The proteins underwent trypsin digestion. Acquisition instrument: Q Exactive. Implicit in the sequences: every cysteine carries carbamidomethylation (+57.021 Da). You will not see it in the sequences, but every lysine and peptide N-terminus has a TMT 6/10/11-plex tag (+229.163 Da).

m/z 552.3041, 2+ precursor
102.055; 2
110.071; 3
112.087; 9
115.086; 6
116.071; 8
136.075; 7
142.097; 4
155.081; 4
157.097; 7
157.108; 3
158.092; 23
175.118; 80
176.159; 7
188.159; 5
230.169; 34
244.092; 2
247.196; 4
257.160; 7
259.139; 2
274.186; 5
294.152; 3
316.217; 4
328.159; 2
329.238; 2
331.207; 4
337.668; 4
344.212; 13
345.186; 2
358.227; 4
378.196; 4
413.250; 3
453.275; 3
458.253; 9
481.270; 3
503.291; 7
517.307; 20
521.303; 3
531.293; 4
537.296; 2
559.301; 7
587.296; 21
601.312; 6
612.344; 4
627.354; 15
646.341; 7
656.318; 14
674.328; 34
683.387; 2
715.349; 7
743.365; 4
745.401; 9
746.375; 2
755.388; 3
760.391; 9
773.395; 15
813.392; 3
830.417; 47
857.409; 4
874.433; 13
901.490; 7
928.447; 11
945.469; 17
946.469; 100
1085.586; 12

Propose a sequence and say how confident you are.
NNESVGVR
How sure: confident

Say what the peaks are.
ion	m/z
immonium E	102.055
immonium R-NH3	112.087
int VG	157.097
y1-H2O	157.108
y1-NH3	158.092
y1	175.118
intact tag	230.169
int NE	244.092
y2-NH3	257.160
y2	274.186
a1	316.217
y3	331.207
b1	344.212
y4-NH3	413.250
b2	458.253
y5	517.307
a3	559.301
b3	587.296
b4-H2O	656.318
b4	674.328
y7-NH3	743.365
a5	745.401
b5-H2O	755.388
y7	760.391
b5	773.395
b6-NH3	813.392
b6	830.417

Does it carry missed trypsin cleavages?
Missed cleavages: none.

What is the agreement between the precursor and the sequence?
Since the calculated m/z is 552.3040, the error works out to +0.2 ppm.